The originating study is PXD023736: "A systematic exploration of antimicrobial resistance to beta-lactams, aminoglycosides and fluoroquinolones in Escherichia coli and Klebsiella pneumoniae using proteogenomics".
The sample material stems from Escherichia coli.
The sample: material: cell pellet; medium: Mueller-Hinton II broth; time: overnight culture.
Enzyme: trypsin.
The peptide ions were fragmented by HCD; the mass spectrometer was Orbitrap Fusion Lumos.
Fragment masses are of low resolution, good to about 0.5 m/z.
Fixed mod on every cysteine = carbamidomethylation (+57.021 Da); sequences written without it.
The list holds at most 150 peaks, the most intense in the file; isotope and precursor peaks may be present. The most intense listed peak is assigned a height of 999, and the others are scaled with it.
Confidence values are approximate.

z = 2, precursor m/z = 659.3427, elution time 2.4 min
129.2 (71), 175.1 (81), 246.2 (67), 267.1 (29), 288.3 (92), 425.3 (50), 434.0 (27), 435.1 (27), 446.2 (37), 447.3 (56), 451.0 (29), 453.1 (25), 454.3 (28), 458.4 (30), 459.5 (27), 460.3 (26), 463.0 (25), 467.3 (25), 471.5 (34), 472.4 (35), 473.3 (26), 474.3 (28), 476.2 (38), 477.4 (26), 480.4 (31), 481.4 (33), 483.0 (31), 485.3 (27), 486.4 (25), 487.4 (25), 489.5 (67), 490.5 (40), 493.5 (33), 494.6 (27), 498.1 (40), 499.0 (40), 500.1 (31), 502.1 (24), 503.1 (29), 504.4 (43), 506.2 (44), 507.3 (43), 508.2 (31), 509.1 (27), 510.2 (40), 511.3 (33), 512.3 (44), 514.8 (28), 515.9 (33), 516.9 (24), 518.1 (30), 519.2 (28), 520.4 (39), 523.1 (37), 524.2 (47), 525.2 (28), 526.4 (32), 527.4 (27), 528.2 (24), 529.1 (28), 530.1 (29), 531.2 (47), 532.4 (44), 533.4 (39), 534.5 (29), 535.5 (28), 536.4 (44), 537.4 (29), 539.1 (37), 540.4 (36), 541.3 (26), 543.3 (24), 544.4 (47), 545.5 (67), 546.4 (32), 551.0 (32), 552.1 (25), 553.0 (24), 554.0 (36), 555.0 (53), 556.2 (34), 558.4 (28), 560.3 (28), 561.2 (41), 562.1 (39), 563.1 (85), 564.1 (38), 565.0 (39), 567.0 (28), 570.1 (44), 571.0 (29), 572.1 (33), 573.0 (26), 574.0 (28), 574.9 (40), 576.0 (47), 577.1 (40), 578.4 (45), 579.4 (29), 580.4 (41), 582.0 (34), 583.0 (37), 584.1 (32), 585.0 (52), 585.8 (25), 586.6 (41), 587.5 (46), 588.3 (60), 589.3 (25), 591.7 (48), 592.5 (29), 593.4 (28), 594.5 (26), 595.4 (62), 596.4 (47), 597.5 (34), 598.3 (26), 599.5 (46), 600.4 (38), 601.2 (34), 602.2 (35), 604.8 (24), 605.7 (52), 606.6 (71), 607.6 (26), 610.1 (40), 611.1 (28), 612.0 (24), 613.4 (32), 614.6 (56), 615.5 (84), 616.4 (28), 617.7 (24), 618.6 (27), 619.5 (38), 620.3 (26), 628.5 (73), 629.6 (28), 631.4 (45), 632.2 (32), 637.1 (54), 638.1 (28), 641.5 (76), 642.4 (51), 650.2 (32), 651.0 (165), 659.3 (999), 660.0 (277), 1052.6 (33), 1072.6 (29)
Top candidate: REEEKTVAEAR
Conf.: fairly high, 95%
Modified residues: none; Chemical formula: C53H92N18O21; Monoisotopic mass: 1316.6684 Da; Precursor mass error: +1.8 ppm; Intensity explained: 6%; Cleavages seen: 4 of 10; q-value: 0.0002; Measured neutral mass: 1316.671 Da; Residues whose order the peaks leave open: R1-T6, A8-E9
Peaks accounted for:
129.2	a1
175.1	y1
246.2	y2
446.2	y4
545.5	y5
546.4	y5+i
1072.6	b9